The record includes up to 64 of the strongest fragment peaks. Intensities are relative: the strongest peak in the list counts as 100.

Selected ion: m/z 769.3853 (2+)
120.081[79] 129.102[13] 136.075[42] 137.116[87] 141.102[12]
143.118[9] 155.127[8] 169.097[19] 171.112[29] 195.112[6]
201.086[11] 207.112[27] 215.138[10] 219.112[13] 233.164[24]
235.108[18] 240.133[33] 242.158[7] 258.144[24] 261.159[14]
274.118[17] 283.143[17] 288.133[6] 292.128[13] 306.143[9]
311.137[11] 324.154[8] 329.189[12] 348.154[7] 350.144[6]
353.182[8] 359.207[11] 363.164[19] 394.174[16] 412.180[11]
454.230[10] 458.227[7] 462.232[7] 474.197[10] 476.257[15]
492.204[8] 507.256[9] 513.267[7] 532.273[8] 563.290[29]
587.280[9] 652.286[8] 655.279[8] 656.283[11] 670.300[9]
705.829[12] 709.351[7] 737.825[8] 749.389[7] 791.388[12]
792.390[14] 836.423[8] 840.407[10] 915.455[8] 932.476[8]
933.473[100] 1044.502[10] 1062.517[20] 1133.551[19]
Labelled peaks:
y1: 155.13
y2: 242.16
y3: 329.19
y5: 563.29
y7: 749.39
y8: 836.42
y9: 933.47
y11: 1133.55
b2: 171.11
b3: 258.14
y1-H2O: 137.12
y9-H2O: 915.46
b3-H2O: 240.13
b6-H2O: 587.28
b11-H2O: 1044.50
a2: 143.12
int AE: 201.09
int SF-CO: 207.11
int FA: 219.11
int SF: 235.11
int GSF-H2O: 274.12
int SFA-H2O: 288.13
int GSF: 292.13
int SFA: 306.14
int FAE: 348.15
int GSFA: 363.16
immonium F: 120.08
Proposed sequence: IGSFAEPSSVSFSSK[+8.0142]
Probability: 0.99
Not ruled out: none in contention
Modifications: a heavy SILAC label on K15
Elemental formula: C62[13C]6H104N14[15N]2O24
Mass error: +0.6 ppm
Matched intensity: 59%
Backbone bonds with an ion: 10 of 14
Protein: Histone-lysine N-methyltransferase 2A (KMT2A, Q03164)
Location: 2348-2362
Organism: Homo sapiens
Order taken from the database: I1-G2, A5-E6, S9-V10, S11-F12

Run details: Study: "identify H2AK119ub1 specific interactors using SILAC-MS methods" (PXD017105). Sample from Homo sapiens. Digestion protease: trypsin. The mass spectrometer used was Q Exactive, with HCD as the fragmentation method.